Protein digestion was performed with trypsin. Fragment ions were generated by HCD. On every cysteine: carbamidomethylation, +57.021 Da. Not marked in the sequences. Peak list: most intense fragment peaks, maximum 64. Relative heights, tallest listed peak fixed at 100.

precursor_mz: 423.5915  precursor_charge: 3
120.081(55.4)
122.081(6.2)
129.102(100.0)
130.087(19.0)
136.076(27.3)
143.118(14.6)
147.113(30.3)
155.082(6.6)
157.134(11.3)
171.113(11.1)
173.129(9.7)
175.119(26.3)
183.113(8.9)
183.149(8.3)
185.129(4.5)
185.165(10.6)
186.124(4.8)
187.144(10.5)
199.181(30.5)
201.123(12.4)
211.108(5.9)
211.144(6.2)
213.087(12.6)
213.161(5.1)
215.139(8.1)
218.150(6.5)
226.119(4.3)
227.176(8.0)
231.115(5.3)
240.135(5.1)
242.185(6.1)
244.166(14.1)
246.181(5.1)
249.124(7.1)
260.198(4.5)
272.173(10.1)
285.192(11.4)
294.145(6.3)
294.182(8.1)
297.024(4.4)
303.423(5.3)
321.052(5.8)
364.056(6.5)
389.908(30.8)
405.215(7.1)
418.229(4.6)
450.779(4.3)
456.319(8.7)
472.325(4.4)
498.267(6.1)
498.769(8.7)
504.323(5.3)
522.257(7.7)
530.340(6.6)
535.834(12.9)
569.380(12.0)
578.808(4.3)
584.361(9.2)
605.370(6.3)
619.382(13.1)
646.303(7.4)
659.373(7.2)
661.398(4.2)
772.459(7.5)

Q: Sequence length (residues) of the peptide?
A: 12 residues.

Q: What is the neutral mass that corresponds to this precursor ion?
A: Using (m/z − 1.00728) × 3, the mass is 1267.753 Da.

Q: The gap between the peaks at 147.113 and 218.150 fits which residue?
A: The two peaks differ by 71.037; this matches alanine (A), residue mass 71.037.

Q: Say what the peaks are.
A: y(1) 147.113 | y(2) 218.150 | y(6) 659.373 | y(7) 772.459 | y(8)^2 450.779 | y(10)^2 535.834 | y(11)^2 584.361 | y(11)^3 389.908 | y(1)-H2O 129.102 | y(1)-NH3 130.087 | y(2)-NH3 201.123 | a(2) 171.113

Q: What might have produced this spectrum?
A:
  TPGLKLEAIQAK 0.99